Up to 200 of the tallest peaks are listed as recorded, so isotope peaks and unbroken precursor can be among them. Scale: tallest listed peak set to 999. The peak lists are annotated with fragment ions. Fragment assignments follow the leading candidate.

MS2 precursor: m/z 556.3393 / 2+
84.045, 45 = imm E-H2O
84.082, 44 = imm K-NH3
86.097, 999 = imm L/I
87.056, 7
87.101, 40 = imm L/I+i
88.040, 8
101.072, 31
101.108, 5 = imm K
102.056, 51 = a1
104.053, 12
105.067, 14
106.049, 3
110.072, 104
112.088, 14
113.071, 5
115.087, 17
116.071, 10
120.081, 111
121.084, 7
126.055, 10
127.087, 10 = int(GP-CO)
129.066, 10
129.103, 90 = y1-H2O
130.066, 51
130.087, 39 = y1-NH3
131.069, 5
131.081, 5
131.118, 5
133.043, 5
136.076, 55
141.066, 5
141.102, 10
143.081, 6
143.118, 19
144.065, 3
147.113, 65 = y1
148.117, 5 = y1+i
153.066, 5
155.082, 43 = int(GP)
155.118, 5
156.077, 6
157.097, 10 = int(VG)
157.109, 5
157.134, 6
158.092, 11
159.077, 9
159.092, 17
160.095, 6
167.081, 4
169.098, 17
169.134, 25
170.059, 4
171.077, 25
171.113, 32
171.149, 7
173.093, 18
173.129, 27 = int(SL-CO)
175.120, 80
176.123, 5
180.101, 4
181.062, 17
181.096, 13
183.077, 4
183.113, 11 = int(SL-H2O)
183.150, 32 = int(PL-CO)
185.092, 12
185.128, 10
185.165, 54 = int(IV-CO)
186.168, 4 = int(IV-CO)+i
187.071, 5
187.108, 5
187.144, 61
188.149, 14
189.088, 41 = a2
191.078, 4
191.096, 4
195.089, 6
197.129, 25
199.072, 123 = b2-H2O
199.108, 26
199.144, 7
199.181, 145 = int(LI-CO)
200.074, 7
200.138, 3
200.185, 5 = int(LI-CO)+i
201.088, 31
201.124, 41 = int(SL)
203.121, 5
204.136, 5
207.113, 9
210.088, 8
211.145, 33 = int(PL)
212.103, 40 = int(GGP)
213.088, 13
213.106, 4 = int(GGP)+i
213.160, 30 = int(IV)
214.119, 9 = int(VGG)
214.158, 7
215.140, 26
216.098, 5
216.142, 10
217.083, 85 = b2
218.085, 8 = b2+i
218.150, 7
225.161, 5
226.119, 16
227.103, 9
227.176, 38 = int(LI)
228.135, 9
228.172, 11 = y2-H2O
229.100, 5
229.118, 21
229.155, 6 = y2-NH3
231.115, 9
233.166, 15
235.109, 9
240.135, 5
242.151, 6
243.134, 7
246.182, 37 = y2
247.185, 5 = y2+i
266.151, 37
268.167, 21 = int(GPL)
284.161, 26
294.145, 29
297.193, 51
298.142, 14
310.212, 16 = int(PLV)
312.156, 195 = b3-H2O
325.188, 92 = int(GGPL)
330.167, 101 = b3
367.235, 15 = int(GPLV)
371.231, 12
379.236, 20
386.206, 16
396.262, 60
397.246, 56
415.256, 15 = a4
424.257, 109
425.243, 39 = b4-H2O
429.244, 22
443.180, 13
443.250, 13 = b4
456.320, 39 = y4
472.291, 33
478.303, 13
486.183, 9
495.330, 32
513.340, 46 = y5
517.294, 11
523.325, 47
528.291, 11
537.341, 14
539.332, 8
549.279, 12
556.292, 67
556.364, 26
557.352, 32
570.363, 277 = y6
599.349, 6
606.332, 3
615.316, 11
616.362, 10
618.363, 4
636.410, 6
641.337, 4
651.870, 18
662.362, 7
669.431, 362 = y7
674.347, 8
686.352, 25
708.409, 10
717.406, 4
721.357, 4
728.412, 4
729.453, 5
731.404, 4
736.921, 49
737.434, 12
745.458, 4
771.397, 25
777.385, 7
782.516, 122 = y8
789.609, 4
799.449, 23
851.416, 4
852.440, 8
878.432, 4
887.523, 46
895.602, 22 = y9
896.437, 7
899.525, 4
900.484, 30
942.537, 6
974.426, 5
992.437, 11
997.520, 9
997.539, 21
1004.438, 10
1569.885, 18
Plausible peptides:
#1 ESLIVGGPLVK: 0.99
PTMs: none
Calculated monoisotopic mass: 1110.6649 Da
Error: -0.7 ppm
Cleavages seen: 8 of 10
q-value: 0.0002
Protein: 1-deoxy-D-xylulose 5-phosphate reductoisomerase (dxr, A0ABY3YXB5)
Location: 156-166
Observed mass: 1110.664 Da

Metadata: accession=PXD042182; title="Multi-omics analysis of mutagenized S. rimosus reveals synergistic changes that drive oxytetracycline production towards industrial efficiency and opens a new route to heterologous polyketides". The specimen is from Streptomyces rimosus subsp. rimosus. Recorded for this sample: material: cells. The digest was prepared with trypsin. Mass spectrometer used: Q Exactive HF. Charge deconvolution was applied to those fragments whose charge was readable.